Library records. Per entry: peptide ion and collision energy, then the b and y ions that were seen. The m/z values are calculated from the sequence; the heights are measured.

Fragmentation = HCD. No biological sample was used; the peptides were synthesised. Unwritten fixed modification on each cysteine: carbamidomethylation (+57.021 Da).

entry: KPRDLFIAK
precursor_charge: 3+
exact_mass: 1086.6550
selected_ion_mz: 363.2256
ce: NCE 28
mzs: [147.113,218.150,226.155,249.145,331.234,379.221,471.282,478.302,480.287,497.283,610.367,757.436]
intensities: [96,58,19,38,115,58,250,58,999,38,38,96]
label: ["y1","y2","b2","b4++","y3","b6++","b8++","y4","y8++","b4","b5","b6"]

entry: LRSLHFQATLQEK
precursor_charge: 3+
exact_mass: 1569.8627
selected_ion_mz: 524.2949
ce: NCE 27
mzs: [147.113,276.155,304.187,377.722,404.214,409.224,441.751,470.309,477.269,482.759,517.298,527.793,551.288,584.335,607.367,618.346,648.365,651.346,689.383,712.886,754.436,817.441,882.494,964.510,1167.663]
intensities: [308,85,701,393,96,64,829,149,330,308,117,266,42,191,999,330,340,53,903,234,159,425,32,181,32]
label: ["y1","y2","b5++","b6++","y3","y7++","b7++","b4","b8++","y8++","y4","b9++","y9++","b10++","b5","y5","b11++","y11++","y6","b12++","b6","y7","b7","y8","b10"]

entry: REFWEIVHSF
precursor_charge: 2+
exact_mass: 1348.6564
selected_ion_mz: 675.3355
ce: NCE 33
mzs: [166.086,253.118,286.151,374.674,390.177,431.216,433.219,480.751,489.246,549.280,592.796,619.299,748.341,861.425,960.494,1097.553]
intensities: [70,80,20,30,300,50,10,10,40,240,210,50,460,500,999,50]
label: ["y1","y2","b2","b5++","y3","b6++","b3","b7++","y4","b8++","b9++","b4","b5","b6","b7","b8"]

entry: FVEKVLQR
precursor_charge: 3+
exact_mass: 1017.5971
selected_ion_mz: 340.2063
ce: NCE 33
mzs: [175.119,303.178,322.216,416.262,436.272,515.330,643.425,772.468]
intensities: [999,270,90,619,70,739,330,150]
label: ["y1","y2","y5++","y3","y7++","y4","y5","y6"]

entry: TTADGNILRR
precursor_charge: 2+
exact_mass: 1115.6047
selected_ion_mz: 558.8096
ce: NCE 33
mzs: [175.119,203.103,331.220,364.730,389.167,422.243,444.304,457.762,508.286,728.453,843.480,914.517,942.500]
intensities: [170,120,10,999,20,30,20,70,100,30,30,60,90]
label: ["y1","b2","y2","y6++","b4","y7++","y3","y8++","y9++","y6","y7","y8","b9"]

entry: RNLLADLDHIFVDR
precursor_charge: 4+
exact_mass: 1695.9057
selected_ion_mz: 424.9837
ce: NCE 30
mzs: [175.119,249.163,271.151,290.146,384.235,389.214,393.716,451.230,497.319,507.772,508.272,536.283,565.285,600.804,649.367,657.346,683.383,786.426,901.453]
intensities: [160,20,330,50,999,70,230,140,210,160,80,370,250,420,270,20,20,130,90]
label: ["y1","b4++","b2","y2","b3","y3","y6++","y7++","b4","y8++","b13+++","y4","y9++","y10++","y5","y11++","b6","y6","y7"]

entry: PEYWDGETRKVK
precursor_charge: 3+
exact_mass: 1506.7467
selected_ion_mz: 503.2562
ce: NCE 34
mzs: [147.113,227.103,246.181,316.216,390.166,409.248,466.762,530.377,559.801,631.425,631.794,641.333,681.328,691.272,705.854,748.294,817.489,932.516,1118.595]
intensities: [769,999,210,250,200,529,170,40,619,190,80,909,50,80,559,30,370,529,140]
label: ["y1","b2","y2","y5++","b3","y7++","y8++","y4","y9++","y5","b10++","y10++","b11++","b5","y11++","b6","y7","y8","y9"]

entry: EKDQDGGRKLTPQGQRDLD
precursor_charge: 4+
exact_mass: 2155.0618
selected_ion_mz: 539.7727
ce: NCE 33
mzs: [134.045,247.129,258.145,352.172,373.172,442.565,464.728,485.251,495.271,501.230,504.258,514.278,518.257,546.945,552.620,564.294,598.978,614.818,616.257,633.649,637.321,646.315,663.344,675.015,676.347,703.337,727.373,770.913,819.913,828.427,831.396,928.448]
intensities: [400,30,40,30,50,140,549,30,70,60,20,260,130,60,90,20,20,120,50,260,100,120,70,30,60,999,30,60,60,150,170,140]
label: ["y1","y2","b2","y6++","b3","b12+++","y8++","b13+++","y13+++","b4","b14+++","y14+++","y4","b15+++","y15+++","b10++","b16+++","b11++","b5","y17+++","b17+++","y5","b12++","b18+++","y18+++","y6","b13++","y14++","b15++","y15++","y7","y8"]